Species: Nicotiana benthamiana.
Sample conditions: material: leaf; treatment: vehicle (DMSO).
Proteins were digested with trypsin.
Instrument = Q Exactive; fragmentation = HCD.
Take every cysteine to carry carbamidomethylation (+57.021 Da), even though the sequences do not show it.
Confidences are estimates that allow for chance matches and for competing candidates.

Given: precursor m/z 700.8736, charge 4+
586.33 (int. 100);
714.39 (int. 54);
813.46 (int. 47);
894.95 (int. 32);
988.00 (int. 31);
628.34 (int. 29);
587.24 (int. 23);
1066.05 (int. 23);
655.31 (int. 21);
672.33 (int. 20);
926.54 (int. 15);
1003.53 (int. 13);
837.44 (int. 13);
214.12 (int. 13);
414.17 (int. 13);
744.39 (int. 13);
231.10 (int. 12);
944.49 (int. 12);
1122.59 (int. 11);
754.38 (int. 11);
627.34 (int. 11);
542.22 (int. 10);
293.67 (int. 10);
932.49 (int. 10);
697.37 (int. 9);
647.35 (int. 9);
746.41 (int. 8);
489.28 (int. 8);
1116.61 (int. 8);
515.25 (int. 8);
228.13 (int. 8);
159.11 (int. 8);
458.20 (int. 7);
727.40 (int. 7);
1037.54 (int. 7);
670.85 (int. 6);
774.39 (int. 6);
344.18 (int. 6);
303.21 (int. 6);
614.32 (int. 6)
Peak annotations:
| m/z | ion |
|---|---|
| 303.21 | y2 |
| 647.35 | y5 |
| 746.41 | y6 |
| 932.49 | y7 |
| 1003.53 | y8 |
| 1116.61 | y9 |
| 627.34 | y10^2 |
| 670.85 | y11^2 |
| 744.39 | y12^2 |
| 837.44 | y14^2 |
| 894.95 | y15^2 |
| 944.49 | y16^2 |
| 988.00 | y17^2 |
| 1037.54 | y18^2 |
| 1066.05 | y19^2 |
| 1122.59 | y20^2 |
| 214.12 | b2 |
| 727.40 | b7 |
| 344.18 | int TEI |
Candidates: {"VNTEILGVSVDSVFSHLAWVQTDRK": "99%"}
Modified residues: none
Formula: C125H198N34O39
Calculated monoisotopic mass: 2799.4555 Da
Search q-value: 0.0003
Observed mass: 2799.465 Da
Order not shown by the fragments: V1-N2, T3-I5, S12-V13, Q21-D23, R24-K25